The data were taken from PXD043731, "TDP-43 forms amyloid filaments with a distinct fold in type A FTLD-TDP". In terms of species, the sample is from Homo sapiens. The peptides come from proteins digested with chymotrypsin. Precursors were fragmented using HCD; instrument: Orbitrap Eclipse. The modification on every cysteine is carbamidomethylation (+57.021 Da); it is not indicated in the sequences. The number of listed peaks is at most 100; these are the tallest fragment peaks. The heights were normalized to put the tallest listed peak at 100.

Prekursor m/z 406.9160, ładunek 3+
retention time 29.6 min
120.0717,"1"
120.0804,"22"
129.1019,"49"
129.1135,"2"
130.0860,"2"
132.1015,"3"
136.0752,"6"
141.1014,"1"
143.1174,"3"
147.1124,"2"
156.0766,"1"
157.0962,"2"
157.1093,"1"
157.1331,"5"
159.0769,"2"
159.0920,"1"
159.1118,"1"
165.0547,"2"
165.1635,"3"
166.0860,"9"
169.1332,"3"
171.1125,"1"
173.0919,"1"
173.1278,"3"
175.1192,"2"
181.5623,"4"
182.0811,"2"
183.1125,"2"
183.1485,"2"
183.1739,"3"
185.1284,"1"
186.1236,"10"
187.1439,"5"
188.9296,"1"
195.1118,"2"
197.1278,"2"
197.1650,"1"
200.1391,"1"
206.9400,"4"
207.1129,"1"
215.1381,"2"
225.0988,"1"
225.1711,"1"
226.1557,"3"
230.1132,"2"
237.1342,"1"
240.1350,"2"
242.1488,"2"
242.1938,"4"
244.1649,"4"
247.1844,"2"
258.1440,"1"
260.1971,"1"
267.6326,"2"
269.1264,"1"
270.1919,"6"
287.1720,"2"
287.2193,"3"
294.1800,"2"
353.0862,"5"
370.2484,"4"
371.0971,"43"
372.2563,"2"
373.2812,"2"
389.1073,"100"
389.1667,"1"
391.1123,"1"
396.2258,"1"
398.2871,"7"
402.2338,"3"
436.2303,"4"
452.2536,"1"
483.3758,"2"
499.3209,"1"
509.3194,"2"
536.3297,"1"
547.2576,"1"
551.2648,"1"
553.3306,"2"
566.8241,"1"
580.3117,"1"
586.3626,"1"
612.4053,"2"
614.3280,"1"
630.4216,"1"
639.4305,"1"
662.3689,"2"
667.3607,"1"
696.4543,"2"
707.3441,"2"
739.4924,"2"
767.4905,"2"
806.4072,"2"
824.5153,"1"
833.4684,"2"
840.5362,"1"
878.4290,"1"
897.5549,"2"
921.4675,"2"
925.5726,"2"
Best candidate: RIKIQGATGKF
ID confidence: 0.90
Monoisotopic mass: 1217.7244 Da | Explained intensity: 15% | Bonds covered: 7 of 10 | Protein: Ral GTPase-activating protein subunit beta (RALGAPB, Q86X10) | Location: 1403-1413 | Taxon: Homo sapiens | Observed mass: 1217.726 Da | Order not shown by the fragments: R1-I2, I4-Q5, T8-G9
Annotated peaks:
120.0804	immonium F
129.1135	a1
166.0860	y1
242.1938	a2
247.1844	b4-H2O++
270.1919	b2
294.1800	y2
398.2871	b3
452.2536	y4
580.3117	y6
639.4305	b5
696.4543	b6
739.4924	a7
767.4905	b7
925.5726	b9